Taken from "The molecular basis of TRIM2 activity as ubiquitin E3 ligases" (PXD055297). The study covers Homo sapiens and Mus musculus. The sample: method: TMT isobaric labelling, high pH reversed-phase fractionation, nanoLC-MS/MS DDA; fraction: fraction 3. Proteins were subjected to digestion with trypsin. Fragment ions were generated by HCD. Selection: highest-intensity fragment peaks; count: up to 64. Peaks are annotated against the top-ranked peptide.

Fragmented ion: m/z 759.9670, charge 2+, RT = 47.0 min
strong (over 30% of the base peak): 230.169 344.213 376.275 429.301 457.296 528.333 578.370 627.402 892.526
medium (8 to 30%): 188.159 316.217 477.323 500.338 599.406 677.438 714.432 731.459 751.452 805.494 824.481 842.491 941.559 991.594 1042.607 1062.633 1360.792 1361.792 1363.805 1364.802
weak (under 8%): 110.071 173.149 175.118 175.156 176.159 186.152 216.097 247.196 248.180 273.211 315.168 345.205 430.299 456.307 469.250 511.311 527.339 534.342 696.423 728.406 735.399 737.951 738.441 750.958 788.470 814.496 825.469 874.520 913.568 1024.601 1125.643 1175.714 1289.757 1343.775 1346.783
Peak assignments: b3 (528.333); cleaved tag (230.169); b1 (344.213); b2 (457.296); b4 (627.402); y3 (578.370); y6 (892.526); y1 (376.275); a2 (429.301); y2 (477.323); b6 (842.491); y4 (677.438); b7 (941.559); b5 (714.432); y8 (1062.633); y7 (991.594); a1 (316.217); precursor-NH3 2+ (751.452); b6-H2O (824.481); y5 (805.494); a3 (500.338); a4 (599.406); b8 (1042.607); a6 (814.496); y9 (1175.714); precursor-H2O 2+ (750.958); internal SQ (216.097); b5-H2O (696.423); internal VSQ (315.168); y5-NH3 (788.470); b6-NH3 (825.469); a7 (913.568); y6-H2O (874.520); b9-H2O (1125.643); b3-NH3 (511.311); b8-H2O (1024.601)
Best hit: (tmt)-NLAVSQVTTK(tmt)
P(correct): 99%
Modifications: a TMT 6/10/11-plex tag on the N-terminus and a TMT 6/10/11-plex tag on K10
Theoretical neutral mass: 1517.9183 Da
Precursor mass error: +0.8 ppm
Explained intensity: 84%
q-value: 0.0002
Observed mass: 1517.919 Da